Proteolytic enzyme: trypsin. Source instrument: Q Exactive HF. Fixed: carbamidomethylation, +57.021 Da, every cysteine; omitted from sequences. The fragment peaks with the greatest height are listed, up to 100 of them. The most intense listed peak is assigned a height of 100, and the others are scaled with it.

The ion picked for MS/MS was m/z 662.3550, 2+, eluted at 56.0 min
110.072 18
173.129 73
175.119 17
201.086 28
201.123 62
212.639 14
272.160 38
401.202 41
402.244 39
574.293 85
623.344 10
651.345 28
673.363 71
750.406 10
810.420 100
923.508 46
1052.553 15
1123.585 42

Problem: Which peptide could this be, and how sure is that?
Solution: SLAELHVGDQVR
Reliability: 99%
Lower-ranked matches: none close

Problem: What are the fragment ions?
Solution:
- H immonium, 110.072
- a(2), 173.129
- y(1), 175.119
- internal-AE, 201.086
- b(2), 201.123
- b(3), 272.160
- b(4), 401.202
- y(3), 402.244
- y(5), 574.293
- b(6), 651.345
- y(6), 673.363
- b(7), 750.406
- y(7), 810.420
- y(8), 923.508
- y(9), 1052.553
- y(10), 1123.585

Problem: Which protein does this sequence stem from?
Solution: Phenylacetic acid degradation bifunctional protein PaaZ (paaZ, A0AAJ6AQF5, Microbacterium maritypicum), residues 548 to 559 (shared; other genes: 1).

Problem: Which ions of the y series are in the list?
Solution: y1, y3, y5, y6, y7, y8, y9 and y10.

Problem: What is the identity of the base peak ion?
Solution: The ion observed at m/z 810.420 is y(7). It represents the last 7 residues (HVGDQVR), charge 1+.